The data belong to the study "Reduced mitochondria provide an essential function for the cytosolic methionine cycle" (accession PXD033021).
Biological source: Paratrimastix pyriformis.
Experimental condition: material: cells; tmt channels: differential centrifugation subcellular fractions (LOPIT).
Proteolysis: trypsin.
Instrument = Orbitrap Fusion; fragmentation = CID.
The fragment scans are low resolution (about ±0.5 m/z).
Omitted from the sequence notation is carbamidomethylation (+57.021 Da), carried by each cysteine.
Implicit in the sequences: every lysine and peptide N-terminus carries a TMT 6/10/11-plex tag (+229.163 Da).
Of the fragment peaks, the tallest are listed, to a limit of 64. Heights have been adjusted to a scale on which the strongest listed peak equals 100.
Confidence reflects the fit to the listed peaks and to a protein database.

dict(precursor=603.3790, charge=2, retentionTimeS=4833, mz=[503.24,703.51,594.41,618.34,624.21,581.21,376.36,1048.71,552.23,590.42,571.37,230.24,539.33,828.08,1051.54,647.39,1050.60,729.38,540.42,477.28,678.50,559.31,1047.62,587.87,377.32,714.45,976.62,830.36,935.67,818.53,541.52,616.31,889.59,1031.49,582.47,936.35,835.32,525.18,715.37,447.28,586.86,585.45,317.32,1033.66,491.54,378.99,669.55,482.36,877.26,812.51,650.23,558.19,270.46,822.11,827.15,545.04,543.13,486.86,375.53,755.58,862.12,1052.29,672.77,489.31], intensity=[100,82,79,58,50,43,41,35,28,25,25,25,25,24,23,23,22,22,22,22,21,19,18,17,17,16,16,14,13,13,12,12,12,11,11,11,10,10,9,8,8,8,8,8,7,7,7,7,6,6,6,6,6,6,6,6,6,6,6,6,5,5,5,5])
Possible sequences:
  SADILTK	near certain
Error: +0.1 ppm | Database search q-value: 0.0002 | Precursor neutral mass: 1204.743 Da
Fragment assignments:
b3 503.24
y4 703.51
precursor-H2O^2+ 594.41
y1 376.36
y3 590.42
b5 729.38
y2 477.28
b6 830.36
y5 818.53
b4 616.31
y6 889.59
b1 317.32
b6-H2O 812.51